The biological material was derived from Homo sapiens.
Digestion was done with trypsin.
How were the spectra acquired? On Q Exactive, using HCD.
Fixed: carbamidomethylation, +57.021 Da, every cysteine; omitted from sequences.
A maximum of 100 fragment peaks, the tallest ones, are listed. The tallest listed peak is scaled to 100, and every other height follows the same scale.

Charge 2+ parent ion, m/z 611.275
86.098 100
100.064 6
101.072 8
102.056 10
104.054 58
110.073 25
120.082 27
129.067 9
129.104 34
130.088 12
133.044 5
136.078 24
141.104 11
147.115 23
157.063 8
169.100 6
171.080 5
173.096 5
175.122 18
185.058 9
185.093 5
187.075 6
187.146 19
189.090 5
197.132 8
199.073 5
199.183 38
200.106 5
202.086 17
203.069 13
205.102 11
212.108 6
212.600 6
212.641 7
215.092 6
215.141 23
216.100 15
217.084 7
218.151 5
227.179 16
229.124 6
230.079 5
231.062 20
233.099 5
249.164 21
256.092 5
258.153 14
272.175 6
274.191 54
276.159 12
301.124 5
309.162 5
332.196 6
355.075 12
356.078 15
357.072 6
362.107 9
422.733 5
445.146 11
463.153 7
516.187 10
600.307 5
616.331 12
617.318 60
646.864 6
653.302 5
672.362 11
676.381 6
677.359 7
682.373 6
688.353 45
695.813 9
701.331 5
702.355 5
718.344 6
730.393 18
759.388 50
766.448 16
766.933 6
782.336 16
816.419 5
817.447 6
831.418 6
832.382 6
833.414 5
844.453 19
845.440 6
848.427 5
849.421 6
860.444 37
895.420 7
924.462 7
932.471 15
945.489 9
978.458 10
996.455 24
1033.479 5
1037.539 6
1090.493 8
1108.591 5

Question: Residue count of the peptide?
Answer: Residue count: 11.

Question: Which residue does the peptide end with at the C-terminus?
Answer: Arginine, written R.

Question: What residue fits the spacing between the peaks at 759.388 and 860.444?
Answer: Measured gap 101.056 versus residue mass 101.048: a match to threonine (T).

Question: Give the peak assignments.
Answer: 175.122 (y1 +R) | 274.191 (y2 +V) | 617.318 (y5 +PMD) | 309.162 (y5(2+)) | 688.353 (y6 +A) | 759.388 (y7 +A) | 860.444 (y8 +T) | 231.062 (b2 +DD) | 362.107 (b3 +M) | 463.153 (b4 +T) | 445.146 (b4-18) | 516.187 (b5-18) | 203.069 (a2) | 104.054 (imm. M)

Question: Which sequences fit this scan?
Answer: DDMTAAPMDVR [very high, 99%]